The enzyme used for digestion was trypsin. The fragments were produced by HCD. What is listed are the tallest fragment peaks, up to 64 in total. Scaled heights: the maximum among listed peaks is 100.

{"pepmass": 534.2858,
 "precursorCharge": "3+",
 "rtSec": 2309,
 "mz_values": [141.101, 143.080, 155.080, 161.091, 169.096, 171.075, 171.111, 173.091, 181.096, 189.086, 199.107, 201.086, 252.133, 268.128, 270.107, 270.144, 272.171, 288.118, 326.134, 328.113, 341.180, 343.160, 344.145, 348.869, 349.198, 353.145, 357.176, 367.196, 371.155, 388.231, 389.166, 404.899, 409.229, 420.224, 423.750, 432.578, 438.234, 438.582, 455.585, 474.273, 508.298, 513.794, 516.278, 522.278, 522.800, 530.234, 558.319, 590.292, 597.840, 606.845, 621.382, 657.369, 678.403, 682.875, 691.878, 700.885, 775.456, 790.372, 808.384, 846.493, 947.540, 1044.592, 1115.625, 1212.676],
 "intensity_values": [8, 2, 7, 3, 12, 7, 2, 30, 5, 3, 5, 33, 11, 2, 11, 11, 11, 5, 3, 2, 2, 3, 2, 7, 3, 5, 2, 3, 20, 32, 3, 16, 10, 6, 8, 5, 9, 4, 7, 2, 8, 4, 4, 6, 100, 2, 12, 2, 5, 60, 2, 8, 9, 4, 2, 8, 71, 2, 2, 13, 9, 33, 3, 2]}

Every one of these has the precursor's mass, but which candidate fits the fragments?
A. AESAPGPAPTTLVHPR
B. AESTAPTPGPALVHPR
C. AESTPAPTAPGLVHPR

C fits best. b and y ion matches: 8 for A, 15 for B and 22 for C.

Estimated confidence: 99%
Peak labels: 272.17 y2, 409.23 y3, 508.30 y4, 621.38 y5, 678.40 y6, 775.46 y7, 388.23 y7^2, 846.49 y8, 423.75 y8^2, 947.54 y9, 474.27 y9^2, 1044.59 y10, 522.80 y10^2, 1115.63 y11, 558.32 y11^2, 1212.68 y12, 606.85 y12^2, 657.37 y13^2, 438.58 y13^3, 700.89 y14^2, 201.09 b2, 288.12 b3, 389.17 b4, 513.79 y10-18^2, 597.84 y12-18^2, 691.88 y14-18^2, 270.11 b3-18, 371.16 b4-18, 808.38 b9-18, 173.09 a2, 141.10 int(PA-28), 155.08 int(PG), 161.09 int(ST-28), 169.10 int(PA), 171.08 int(ST-18), 171.11 int(GL), 181.10 int(TP-18), 189.09 int(ST), 199.11 int(TP), 252.13 int(TPA-18), 270.14 int(TPA), 341.18 int(APTA), 357.18 int(STPA), 367.20 int(TPAP), 438.23 int(PAPTA)